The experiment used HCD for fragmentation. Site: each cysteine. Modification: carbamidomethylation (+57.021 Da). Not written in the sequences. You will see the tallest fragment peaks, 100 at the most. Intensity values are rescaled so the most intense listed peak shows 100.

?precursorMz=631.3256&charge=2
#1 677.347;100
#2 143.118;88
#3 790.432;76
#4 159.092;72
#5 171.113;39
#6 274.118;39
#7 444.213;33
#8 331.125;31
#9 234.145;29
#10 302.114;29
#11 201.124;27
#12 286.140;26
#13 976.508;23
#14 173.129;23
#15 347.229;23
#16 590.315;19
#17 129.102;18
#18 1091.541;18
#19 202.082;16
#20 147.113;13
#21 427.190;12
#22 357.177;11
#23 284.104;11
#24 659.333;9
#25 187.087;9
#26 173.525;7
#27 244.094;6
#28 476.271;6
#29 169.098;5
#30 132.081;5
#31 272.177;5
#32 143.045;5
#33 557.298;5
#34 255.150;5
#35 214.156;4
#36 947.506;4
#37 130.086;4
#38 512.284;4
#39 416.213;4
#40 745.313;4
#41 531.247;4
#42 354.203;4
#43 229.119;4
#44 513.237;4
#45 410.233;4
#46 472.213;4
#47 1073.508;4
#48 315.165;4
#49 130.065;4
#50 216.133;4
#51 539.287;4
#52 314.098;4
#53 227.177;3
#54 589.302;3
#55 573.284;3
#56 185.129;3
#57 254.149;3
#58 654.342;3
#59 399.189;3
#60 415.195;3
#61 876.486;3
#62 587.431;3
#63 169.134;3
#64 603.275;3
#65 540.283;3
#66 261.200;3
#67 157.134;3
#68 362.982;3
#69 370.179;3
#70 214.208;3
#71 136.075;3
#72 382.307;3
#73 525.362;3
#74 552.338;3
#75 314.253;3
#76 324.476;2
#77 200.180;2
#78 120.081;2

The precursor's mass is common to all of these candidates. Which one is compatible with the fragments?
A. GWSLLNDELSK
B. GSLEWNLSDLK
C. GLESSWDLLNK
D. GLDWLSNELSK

Candidate D.

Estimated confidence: confident
Peaks accounted for:
y6+: 677.347
a2+: 143.118
y7+: 790.432
imm. W: 159.092
b2+: 171.113
internal DW-CO: 274.118
internal SNE: 331.125
y2+: 234.145
internal DW: 302.114
internal LS: 201.124
b3+: 286.140
y8+: 976.508
internal LS-CO: 173.129
y3+: 347.229
y5+: 590.315
y1-H2O+: 129.102
y9+: 1091.541
internal SN: 202.082
y1+: 147.113
internal NEL: 357.177
y6-H2O+: 659.333
internal NE: 244.094
y4+: 476.271
y1-NH3+: 130.086
internal LD: 229.119
internal LSN: 315.165
y2-H2O+: 216.133
y5-NH3+: 573.284
internal LDW: 415.195